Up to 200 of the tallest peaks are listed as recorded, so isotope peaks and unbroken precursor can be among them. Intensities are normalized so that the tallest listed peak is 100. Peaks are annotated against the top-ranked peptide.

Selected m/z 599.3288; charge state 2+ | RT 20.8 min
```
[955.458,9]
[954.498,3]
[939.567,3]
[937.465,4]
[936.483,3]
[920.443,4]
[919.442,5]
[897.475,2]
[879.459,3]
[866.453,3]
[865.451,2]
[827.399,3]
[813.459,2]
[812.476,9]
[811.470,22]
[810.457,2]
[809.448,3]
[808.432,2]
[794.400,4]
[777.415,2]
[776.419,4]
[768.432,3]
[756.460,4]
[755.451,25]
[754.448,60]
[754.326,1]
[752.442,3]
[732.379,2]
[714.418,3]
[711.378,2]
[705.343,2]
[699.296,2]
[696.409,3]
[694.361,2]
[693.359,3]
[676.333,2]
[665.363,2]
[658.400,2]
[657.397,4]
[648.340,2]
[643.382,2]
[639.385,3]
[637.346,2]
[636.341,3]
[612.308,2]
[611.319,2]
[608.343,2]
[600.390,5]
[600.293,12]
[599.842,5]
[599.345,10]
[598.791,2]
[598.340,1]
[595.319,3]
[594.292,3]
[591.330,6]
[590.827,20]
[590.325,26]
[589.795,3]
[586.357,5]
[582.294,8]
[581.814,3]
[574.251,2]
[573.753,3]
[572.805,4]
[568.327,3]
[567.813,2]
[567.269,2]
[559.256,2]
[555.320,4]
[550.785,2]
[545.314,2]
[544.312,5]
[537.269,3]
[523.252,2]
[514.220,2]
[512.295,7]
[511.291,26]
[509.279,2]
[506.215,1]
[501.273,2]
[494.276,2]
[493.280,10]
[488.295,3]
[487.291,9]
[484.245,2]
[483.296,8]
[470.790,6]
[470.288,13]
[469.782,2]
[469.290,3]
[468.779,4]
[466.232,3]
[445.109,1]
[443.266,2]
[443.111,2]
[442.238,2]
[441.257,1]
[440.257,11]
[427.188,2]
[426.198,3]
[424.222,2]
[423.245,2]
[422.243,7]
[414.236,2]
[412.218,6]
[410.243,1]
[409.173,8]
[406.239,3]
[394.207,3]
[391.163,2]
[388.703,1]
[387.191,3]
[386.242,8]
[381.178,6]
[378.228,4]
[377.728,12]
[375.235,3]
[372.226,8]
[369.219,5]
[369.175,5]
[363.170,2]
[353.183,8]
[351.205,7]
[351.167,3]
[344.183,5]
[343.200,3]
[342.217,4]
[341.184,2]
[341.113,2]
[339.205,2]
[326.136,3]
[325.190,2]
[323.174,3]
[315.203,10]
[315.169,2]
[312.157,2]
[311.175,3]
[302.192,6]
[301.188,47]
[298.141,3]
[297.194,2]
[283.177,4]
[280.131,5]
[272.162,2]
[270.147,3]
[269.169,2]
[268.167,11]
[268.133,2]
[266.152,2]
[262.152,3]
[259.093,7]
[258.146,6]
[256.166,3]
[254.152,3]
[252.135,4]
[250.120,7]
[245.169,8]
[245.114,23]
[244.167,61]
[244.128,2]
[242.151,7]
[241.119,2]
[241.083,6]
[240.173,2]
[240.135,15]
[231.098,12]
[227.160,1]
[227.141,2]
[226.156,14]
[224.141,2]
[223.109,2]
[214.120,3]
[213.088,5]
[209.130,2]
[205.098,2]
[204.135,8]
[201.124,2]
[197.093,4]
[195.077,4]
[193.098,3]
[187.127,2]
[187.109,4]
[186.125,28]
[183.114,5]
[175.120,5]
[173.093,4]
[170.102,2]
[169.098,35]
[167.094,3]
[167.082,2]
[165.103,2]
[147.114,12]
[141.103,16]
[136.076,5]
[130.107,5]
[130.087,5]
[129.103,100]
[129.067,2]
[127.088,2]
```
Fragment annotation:
m/z 147.114: y1
m/z 244.167: y2
m/z 315.203: y3
m/z 386.242: y4
m/z 487.291: y5
m/z 586.357: y6
m/z 657.397: y7
m/z 754.448: y8
m/z 377.728: y8++
m/z 939.567: y9
m/z 470.288: y9++
m/z 259.093: b2
m/z 612.308: b5
m/z 954.498: b9
m/z 129.103: y1-H2O
m/z 130.087: y1-NH3
m/z 226.156: y2-H2O
m/z 227.141: y2-NH3
m/z 297.194: y3-H2O
m/z 369.219: y4-NH3
m/z 639.385: y7-H2O
m/z 241.083: b2-H2O
m/z 426.198: b3-H2O
m/z 427.188: b3-NH3
m/z 523.252: b4-H2O
m/z 594.292: b5-H2O
m/z 298.141: b5-NH3++
m/z 693.359: b6-H2O
m/z 794.400: b7-H2O
m/z 865.451: b8-H2O
m/z 936.483: b9-H2O
m/z 937.465: b9-NH3
m/z 231.098: a2
m/z 590.325: p-H2O++
m/z 240.135: internal AAP
m/z 244.128: internal TAA
m/z 254.152: internal AVT-H2O
m/z 268.167: internal PAV
m/z 272.162: internal AVT
m/z 341.184: internal TAAP
m/z 343.200: internal AVTA
m/z 394.207: internal EK[+57.0215]P-H2O
m/z 412.218: internal EK[+57.0215]P
m/z 511.291: internal PAVTAA
m/z 130.107: y1-H2O iso1
m/z 227.160: y2-H2O iso1
m/z 245.169: y2 iso1
m/z 269.169: internal PAV iso1
m/z 378.228: y8++ iso1
m/z 470.790: y9++ iso1
m/z 488.295: y5 iso1
m/z 512.295: internal PAVTAA iso1
m/z 590.827: p-H2O++ iso1
m/z 591.330: p-H2O++ iso2
m/z 658.400: y7 iso1
m/z 694.361: b6-H2O iso1
m/z 755.451: y8 iso1
m/z 756.460: y8 iso2
Top hit: EEK[+57.0215]PAVTAAPK
Est. probability: 75%
Other candidates: none close
Precursor neutral mass: 1196.643 Da

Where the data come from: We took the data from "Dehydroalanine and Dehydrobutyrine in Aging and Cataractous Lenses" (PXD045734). organism=Homo sapiens. Sample details: material: lens fiber cells; extract: urea-insoluble fraction; lens region: outer nucleus. Proteins were digested with trypsin. Spectra from Q Exactive, fragmentation method HCD.